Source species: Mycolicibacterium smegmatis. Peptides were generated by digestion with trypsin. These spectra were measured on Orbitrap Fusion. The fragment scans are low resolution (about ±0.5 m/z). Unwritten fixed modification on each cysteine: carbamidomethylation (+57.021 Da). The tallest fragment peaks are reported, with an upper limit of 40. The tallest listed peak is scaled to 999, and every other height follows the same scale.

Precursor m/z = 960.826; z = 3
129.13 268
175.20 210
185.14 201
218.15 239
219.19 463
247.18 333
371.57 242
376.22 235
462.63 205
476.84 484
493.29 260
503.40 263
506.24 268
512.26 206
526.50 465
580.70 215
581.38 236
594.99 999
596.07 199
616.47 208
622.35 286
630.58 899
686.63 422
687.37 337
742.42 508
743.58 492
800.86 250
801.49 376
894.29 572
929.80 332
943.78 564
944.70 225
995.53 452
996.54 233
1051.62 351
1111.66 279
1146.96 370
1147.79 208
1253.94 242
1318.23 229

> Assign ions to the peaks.
129.13 is a1 or y1-H2O; 218.15 is y2; 247.18 is y4^2; 371.57 is b6^2; 376.22 is y6^2; 476.84 is b8^2; 493.29 is y4; 506.24 is b4; 526.50 is b9^2; 594.99 is b10^2; 622.35 is y5; 630.58 is b11^2; 686.63 is b12^2; 742.42 is b6; 800.86 is b14^2; 894.29 is b16^2; 943.78 is b17^2; 995.53 is y8; 996.54 is y8 iso1; 1051.62 is b9; 1318.23 is y23-H2O^2

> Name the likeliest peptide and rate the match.
RAYDVHPLVHALLDEGVPFEEFQAK
ID confidence: firm, 99%
Not ruled out: -

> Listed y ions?
y2, y4, y5, y6 and y8.

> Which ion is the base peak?
That's b10^2 at m/z 594.99, in other words the first 10 residues (RAYDVHPLVH), charge 2+.